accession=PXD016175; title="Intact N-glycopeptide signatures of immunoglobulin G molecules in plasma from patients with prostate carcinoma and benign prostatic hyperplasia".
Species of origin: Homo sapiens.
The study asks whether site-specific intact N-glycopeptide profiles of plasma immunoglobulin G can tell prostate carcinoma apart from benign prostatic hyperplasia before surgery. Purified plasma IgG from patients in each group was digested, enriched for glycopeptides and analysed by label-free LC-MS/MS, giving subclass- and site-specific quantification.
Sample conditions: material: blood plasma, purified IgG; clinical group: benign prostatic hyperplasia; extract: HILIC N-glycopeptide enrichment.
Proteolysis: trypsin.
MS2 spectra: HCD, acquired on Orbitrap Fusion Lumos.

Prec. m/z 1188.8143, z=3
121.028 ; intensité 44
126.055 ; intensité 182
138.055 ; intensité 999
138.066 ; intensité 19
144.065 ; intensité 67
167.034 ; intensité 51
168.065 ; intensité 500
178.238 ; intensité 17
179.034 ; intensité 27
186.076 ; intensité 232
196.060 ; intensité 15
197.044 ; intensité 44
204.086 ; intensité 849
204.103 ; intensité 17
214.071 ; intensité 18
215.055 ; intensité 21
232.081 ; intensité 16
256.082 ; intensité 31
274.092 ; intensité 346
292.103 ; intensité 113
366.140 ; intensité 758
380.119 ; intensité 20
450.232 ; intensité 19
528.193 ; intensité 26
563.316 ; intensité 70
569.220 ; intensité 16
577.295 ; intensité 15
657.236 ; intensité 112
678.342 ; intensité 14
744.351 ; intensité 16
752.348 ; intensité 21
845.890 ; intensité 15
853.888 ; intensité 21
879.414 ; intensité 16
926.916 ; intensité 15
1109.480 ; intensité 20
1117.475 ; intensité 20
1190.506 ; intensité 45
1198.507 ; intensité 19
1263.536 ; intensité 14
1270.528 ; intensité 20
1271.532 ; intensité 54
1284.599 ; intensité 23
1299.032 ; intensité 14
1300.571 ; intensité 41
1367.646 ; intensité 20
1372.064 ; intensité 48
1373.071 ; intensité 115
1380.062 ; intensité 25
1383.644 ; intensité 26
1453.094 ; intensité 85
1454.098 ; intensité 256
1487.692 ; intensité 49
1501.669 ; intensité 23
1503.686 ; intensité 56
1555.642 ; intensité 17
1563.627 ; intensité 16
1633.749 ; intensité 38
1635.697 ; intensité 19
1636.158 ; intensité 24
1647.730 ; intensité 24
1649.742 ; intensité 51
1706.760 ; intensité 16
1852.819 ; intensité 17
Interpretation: YKNNSDISSTR plus an N-glycan near 2280 Da; its composition is open
How sure: 90%
Also possible: none in contention
Labelled peaks:
138.055 HexNAc fragment
144.065 HexNAc fragment
168.065 HexNAc-2H2O
186.076 HexNAc-H2O
204.086 HexNAc
366.140 HexHexNAc
450.232 y(4)
528.193 Hex2HexNAc
563.316 y(5)
678.342 y(6)
744.351 Y1^2+
845.890 Y2^2+
879.414 y(8)
926.916 Y3^2+
1284.599 Y0
1487.692 Y1
1633.749 Y1+Fuc
1852.819 Y3